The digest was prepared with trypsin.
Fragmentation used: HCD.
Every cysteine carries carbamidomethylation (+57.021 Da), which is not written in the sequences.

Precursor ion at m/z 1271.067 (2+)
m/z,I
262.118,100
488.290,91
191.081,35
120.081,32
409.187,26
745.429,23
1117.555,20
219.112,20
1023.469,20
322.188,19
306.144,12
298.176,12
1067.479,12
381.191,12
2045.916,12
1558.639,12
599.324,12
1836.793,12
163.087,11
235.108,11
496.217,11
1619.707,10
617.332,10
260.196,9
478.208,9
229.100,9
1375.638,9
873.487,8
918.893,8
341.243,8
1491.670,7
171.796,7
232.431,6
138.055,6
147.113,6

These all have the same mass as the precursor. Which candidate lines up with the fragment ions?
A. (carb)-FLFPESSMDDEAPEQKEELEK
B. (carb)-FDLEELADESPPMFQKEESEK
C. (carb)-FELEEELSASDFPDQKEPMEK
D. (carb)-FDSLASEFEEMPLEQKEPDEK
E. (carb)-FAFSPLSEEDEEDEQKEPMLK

E, sequence (carb)-FAFSPLSEEDEEDEQKEPMLK. Tally of matched b and y ions: 2 for A, 2 for B, 2 for C, 2 for D and 15 for E.

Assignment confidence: highly likely
Interpreted peaks:
120.081 imm F
147.113 y1
163.087 a1
191.081 b1
219.112 internal AF
229.100 internal PM
235.108 internal FS
260.196 y2
262.118 b2
298.176 internal SPL
306.144 internal AFS
381.191 a3
409.187 b3
478.208 b4-H2O
488.290 y4
496.217 b4
599.324 y5-H2O
617.332 y5
745.429 y6
873.487 y7
1023.469 y17²⁺
1117.555 y9
1375.638 y11
1619.707 y13
2045.916 y17